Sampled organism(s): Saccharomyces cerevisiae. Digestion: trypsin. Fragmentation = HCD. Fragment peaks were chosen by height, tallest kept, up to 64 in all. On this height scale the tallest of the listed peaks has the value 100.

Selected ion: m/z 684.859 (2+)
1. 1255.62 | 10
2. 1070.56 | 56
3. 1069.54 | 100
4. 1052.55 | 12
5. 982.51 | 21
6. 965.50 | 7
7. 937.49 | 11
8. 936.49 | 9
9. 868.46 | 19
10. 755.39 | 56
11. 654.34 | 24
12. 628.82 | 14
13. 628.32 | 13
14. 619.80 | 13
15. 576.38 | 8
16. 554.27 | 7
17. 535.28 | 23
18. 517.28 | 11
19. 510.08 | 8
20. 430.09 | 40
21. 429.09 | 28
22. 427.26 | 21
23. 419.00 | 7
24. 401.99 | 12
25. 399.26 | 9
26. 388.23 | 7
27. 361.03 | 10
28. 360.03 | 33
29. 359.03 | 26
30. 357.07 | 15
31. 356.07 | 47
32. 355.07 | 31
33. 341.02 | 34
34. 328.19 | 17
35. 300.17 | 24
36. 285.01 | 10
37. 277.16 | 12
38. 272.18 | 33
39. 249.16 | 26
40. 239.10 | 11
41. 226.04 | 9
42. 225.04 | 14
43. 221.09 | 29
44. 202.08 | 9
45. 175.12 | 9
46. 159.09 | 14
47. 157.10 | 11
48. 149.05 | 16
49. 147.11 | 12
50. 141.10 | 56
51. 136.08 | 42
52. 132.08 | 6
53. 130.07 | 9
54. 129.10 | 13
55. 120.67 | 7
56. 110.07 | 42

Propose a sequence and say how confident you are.
IWSNITHENVR
Conf.: 99%

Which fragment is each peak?
H immonium 110.07 | W immonium 159.09 | y(1) 175.12 | a(2) 272.18 | b(2) 300.17 | y(3) 388.23 | y(4) 517.28 | y(9)^2 535.28 | y(10)-NH3^2 619.80 | y(10)^2 628.32 | y(10)^2+i 628.82 | y(5) 654.34 | y(6) 755.39 | y(8) 982.51 | y(9) 1069.54 | y(10) 1255.62

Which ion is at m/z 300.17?
The peak at m/z 300.17 is the ion b(2), which here means the first 2 residues (IW), charge 1+.

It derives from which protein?
Sigma-like sequence protein 1, mitochondrial (SLS1, P42900), residues 237 to 247.

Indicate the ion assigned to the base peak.
At m/z 1069.54 the ion is y(9), which denotes the last 9 residues (SNITHENVR), charge 1+.

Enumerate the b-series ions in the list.
b2.